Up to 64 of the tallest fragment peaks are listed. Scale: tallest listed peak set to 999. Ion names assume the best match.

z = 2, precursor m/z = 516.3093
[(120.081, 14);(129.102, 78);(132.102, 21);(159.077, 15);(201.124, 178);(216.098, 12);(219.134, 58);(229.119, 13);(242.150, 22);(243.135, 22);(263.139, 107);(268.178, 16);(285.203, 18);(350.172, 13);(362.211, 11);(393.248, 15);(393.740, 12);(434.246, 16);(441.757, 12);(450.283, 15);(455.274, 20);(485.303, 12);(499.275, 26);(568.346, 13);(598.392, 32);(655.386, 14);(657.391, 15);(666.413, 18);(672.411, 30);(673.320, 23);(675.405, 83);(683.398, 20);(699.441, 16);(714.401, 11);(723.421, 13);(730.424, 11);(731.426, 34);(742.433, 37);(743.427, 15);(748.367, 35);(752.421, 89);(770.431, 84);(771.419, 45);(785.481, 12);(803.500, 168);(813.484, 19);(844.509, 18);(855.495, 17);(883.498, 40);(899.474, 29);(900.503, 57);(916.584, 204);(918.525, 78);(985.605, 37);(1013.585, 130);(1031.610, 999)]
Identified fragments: p = 1031.61, y8 = 916.58, a2 = 201.12, y7 = 803.50, y6 = 675.41, y2 = 219.13, b8-17 = 883.50, b5 = 598.39, y1 = 132.10, b7 = 813.48, b6 = 699.44, y8-17^2+ = 450.28, y7-18^2+ = 393.25, y6-18 = 657.39, b2 = 229.12, b8-18^2+ = 441.76, y7-17^2+ = 393.74
Likeliest peptide: DLKKITNSL
Estimated confidence: 99%
Alternative assignments: nothing close
Mods: none
Molecular formula: C45H82N12O15
Calculated monoisotopic mass: 1030.6023 Da
Explained intensity: 60%
Bond coverage: 7 of 8
From protein: Eukaryotic translation initiation factor 3 subunit J (EIF3J, O75822)
Position in protein: 195-203
Taxon: Homo sapiens
Precursor neutral mass: 1030.604 Da
Residues whose order the peaks leave open: K4-I5

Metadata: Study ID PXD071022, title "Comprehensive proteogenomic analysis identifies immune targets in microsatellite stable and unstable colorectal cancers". Sample source (organism): Homo sapiens. The sample: material: primary tumor tissue (colon); clinical group: colorectal adenocarcinoma; extract: HLA class I peptides (W6/32 immunoprecipitation). Sample preparation did not include digestion with a protease. The data come from Orbitrap Ascend.